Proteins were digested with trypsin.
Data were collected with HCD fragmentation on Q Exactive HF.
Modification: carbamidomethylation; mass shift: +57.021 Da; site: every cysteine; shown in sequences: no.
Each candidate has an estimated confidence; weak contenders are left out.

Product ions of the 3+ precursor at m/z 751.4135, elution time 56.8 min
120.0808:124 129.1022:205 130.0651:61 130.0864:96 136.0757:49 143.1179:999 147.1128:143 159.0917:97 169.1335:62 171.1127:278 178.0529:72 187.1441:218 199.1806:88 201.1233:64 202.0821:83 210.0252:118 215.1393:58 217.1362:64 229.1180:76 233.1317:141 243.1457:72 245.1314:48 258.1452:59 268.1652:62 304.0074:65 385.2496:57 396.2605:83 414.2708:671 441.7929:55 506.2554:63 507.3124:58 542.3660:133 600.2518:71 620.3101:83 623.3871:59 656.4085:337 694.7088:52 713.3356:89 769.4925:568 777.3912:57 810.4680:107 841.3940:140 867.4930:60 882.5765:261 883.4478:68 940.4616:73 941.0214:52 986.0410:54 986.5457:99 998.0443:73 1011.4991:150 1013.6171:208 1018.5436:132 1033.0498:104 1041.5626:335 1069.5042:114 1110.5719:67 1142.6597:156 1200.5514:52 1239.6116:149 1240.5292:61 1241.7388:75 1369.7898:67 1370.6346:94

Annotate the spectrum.
143.1179 = a2, 414.2708 = y4, 769.4925 = y7, 656.4085 = y6, 1041.5626 = y18 2+, 171.1127 = b2, 882.5765 = y8, 1013.6171 = y9, 129.1022 = y1-H2O, 1142.6597 = y10, 1011.4991 = b9, 1239.6116 = b11, 147.1128 = y1, 542.3660 = y5, 120.0808 = immonium F, 810.4680 = y14 2+, 1033.0498 = y18-NH3 2+, 130.0864 = y1-NH3, 396.2605 = y4-H2O, 620.3101 = b11 2+, 202.0821 = int SN, 229.1180 = int VE, 1241.7388 = y11, 998.0443 = y17 2+, 243.1457 = int NK, 883.4478 = b8, 1369.7898 = y12, 1110.5719 = b10, 217.1362 = int MI-CO, 201.1233 = int IS, 506.2554 = b9 2+, 268.1652 = int PGL, 867.4930 = y15 2+, 258.1452 = b3, 507.3124 = y9 2+, 385.2496 = y7 2+, 441.7929 = y8 2+, 694.7088 = y18 3+, 941.0214 = y16 2+, 245.1314 = int MI

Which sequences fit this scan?
GISNFNHLQVEMILNKPGLK
Match probability: 0.99